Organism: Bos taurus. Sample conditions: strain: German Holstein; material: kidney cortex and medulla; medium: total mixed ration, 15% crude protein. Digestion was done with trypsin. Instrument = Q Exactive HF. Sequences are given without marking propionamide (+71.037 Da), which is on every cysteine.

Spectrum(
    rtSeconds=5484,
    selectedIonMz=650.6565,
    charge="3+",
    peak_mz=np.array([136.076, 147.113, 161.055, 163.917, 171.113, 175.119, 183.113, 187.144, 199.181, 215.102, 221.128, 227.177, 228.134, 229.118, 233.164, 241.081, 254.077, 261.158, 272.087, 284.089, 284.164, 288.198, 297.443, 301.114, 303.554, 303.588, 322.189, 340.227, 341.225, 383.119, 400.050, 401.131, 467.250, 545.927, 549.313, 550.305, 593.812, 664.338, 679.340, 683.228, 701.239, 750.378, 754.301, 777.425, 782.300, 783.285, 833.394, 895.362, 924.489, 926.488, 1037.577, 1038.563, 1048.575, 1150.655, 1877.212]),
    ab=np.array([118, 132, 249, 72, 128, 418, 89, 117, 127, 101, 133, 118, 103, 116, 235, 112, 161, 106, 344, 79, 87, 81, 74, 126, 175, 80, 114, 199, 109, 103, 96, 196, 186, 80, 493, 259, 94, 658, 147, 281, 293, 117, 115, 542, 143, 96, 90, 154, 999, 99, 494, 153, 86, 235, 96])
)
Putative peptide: (fo)-DQEGQDVLLFIDNIFR
ID confidence: likely
Observed mass: 1948.948 Da
What each peak is: y1 175.12 | int(LL-28) 199.18 | int(DV) 215.10 | int(LL) 227.18 | int(NI) 228.13 | int(ID) 229.12 | int(LF-28) 233.16 | b2-18 254.08 | int(LF) 261.16 | b2 272.09 | int(GQD) 301.11 | y2 322.19 | b3-18 383.12 | b3 401.13 | y4 549.31 | y5 664.34 | b6-18 683.23 | b6 701.24 | y6 777.43 | b7-18 782.30 | b7-17 783.29 | y7 924.49 | y8 1037.58 | y9 1150.66